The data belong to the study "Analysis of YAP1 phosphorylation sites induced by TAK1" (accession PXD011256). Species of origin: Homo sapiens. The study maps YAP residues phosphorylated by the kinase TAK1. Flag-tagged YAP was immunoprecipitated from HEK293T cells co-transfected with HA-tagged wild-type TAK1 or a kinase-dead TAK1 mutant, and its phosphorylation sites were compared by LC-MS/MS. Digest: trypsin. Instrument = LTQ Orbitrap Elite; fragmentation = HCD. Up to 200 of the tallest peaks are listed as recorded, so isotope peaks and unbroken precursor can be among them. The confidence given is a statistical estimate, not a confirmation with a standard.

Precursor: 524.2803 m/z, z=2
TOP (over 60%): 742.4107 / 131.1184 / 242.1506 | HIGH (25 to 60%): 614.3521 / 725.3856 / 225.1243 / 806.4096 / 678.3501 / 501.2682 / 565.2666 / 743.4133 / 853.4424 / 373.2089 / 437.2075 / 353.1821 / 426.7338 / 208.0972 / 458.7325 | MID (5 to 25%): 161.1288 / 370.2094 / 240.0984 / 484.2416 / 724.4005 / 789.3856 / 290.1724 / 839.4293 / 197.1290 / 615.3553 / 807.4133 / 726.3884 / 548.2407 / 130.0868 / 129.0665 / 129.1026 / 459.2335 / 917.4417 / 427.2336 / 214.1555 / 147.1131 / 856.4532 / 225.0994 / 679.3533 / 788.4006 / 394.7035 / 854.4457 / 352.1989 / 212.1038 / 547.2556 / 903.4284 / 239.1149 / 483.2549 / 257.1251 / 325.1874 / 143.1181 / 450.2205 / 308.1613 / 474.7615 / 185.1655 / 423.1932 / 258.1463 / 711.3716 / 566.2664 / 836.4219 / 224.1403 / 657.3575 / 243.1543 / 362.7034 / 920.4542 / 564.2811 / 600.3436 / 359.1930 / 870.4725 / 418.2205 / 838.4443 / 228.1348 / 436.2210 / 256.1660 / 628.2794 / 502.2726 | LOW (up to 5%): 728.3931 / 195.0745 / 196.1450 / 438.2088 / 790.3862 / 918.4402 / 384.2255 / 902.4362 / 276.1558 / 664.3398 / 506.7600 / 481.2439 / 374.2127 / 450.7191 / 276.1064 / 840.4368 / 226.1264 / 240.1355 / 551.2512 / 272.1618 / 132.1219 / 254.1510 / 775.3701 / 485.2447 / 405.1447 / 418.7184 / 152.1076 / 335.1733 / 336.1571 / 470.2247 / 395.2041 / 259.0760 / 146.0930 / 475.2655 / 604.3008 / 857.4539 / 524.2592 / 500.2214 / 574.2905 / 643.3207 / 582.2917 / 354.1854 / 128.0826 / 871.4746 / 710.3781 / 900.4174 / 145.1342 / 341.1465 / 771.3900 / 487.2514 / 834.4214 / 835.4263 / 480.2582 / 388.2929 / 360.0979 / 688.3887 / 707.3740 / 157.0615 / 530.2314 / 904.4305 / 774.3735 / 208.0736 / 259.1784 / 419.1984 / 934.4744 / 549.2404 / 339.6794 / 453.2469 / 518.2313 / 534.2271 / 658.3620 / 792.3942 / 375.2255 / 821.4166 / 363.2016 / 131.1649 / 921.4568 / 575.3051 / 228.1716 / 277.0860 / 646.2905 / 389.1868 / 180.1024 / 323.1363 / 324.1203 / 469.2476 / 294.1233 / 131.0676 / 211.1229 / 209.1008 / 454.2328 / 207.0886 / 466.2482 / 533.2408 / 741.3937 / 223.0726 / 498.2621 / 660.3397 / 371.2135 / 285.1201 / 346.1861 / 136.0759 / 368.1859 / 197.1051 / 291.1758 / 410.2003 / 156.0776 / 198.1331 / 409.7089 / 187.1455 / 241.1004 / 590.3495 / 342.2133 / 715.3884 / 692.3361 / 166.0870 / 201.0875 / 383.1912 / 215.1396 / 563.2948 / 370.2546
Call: LQQLQM(ox)E(me)K
P(correct): 90%
Theoretical neutral mass: 1046.5430 Da
Precursor error: +2.9 ppm
Intensity explained: 50%
Bond coverage: 7 of 7
Taxon: Homo sapiens
Observed mass: 1046.546 Da
Peak identities: 147.1131 y1 | 290.1724 y2 | 437.2075 y3 | 565.2666 y4 | 678.3501 y5 | 339.6794 y5(2+) | 806.4096 y6 | 934.4744 y7 | 242.1506 b2 | 370.2094 b3 | 129.1026 y1-H2O | 130.0868 y1-NH3 | 272.1618 y2-H2O | 373.2089 y3-CH4SO | 419.1984 y3-H2O | 501.2682 y4-CH4SO | 547.2556 y4-H2O | 548.2407 y4-NH3 | 614.3521 y5-CH4SO | 660.3397 y5-H2O | 742.4107 y6-CH4SO | 788.4006 y6-H2O | 789.3856 y6-NH3 | 394.7035 y6-H2O(2+) | 870.4725 y7-CH4SO | 917.4417 y7-NH3 | 458.7325 y7-H2O(2+) | 224.1403 b2-H2O | 225.1243 b2-NH3 | 352.1989 b3-H2O | 353.1821 b3-NH3 | 214.1555 a2 | 342.2133 a3 | 389.1868 int. LQM(ox) | 226.1264 b2-NH3 isotope | 243.1543 b2 isotope | 291.1758 y2 isotope | 354.1854 b3-NH3 isotope | 371.2135 b3 isotope | 374.2127 y3-CH4SO isotope | 395.2041 y6-H2O(2+) isotope | 438.2088 y3 isotope | 459.2335 y7-H2O(2+) isotope | 502.2726 y4-CH4SO isotope | 549.2404 y4-NH3 isotope | 566.2664 y4 isotope | 615.3553 y5-CH4SO isotope | 679.3533 y5 isotope | 743.4133 y6-CH4SO isotope | 790.3862 y6-NH3 isotope | 807.4133 y6 isotope | 871.4746 y7-CH4SO isotope | 918.4402 y7-NH3 isotope